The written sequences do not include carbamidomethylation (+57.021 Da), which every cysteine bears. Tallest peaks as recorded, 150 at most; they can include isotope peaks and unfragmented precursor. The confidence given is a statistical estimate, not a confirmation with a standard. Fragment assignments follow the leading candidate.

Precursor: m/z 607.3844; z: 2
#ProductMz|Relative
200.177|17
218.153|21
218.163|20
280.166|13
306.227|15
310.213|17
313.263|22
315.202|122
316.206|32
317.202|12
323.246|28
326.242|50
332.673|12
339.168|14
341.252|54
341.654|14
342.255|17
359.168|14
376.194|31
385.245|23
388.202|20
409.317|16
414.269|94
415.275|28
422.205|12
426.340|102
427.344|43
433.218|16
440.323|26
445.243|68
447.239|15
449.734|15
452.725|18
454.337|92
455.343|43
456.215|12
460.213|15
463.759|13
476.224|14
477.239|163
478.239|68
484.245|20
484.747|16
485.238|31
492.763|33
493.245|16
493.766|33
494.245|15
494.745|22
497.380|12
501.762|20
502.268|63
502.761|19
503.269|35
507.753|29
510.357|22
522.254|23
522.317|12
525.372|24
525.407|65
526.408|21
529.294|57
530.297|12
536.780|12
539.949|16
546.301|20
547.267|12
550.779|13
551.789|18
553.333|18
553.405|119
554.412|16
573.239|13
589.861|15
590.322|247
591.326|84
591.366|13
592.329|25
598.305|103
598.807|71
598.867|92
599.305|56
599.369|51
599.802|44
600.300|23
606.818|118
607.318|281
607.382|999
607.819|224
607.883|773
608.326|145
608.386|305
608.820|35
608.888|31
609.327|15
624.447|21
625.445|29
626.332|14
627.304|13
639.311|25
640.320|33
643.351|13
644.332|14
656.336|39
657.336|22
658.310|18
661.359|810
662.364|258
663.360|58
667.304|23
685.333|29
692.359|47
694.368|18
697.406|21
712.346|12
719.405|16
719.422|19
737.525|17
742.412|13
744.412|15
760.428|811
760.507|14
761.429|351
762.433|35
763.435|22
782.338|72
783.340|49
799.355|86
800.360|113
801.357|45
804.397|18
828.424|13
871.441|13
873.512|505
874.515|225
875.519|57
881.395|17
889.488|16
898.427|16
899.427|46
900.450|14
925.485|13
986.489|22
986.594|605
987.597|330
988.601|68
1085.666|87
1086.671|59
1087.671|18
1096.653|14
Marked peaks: 376.194 y3 +SNR, 477.239 y4 +T, 590.322 y5 +I, 661.359 y6 +A, 760.428 y7 +V, 873.512 y8 +L, 986.594 y9 +L, 1085.666 y10 +V, 341.252 b3 +KVL, 454.337 b4 +L, 553.405 b5 +V, 624.447 b6 +A, 737.525 b7 +I, 359.168 y3-NH3, 460.213 y4-NH3, 643.351 y6-H2O, 644.332 y6-NH3, 742.412 y7-H2O, 323.246 b3-H2O, 200.177 a2, 426.340 a4, 525.407 a5, 598.867 precursor-NH3^2+, 607.382 precursor^2+, 326.242 VLL internal, 385.245 VAIT internal, 342.255 b3 isotope, 427.344 a4 isotope, 455.343 b4 isotope, 478.239 y4 isotope, 526.408 a5 isotope, 554.412 b5 isotope, 591.326 y5 isotope, 592.329 y5 2nd isotope, 599.369 precursor-NH3^2+ isotope, 607.883 precursor^2+ isotope, 608.386 precursor^2+ 2nd isotope, 608.888 precursor^2+ 3rd isotope, 662.364 y6 isotope, 761.429 y7 isotope, 762.433 y7 2nd isotope, 763.435 y7 3rd isotope, 874.515 y8 isotope, 875.519 y8 2nd isotope, 987.597 y9 isotope, 988.601 y9 2nd isotope, 1086.671 y10 isotope, 1087.671 y10 2nd isotope
Putative peptide: KVLLVAITSNR
Confidence: likely, 75%
Not ruled out: KVLIVAITSNR (long shot, 25%)
The sequence fits with Ile and with Leu.
Precursor neutral mass: 1212.754 Da

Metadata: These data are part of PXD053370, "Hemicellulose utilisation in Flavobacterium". Organism: Flavobacterium sp. F52. Recorded for this sample: material: whole cells; medium: minimal A medium with glucose. The protein sample was treated with trypsin for digestion. Note that the instrument was Orbitrap Fusion.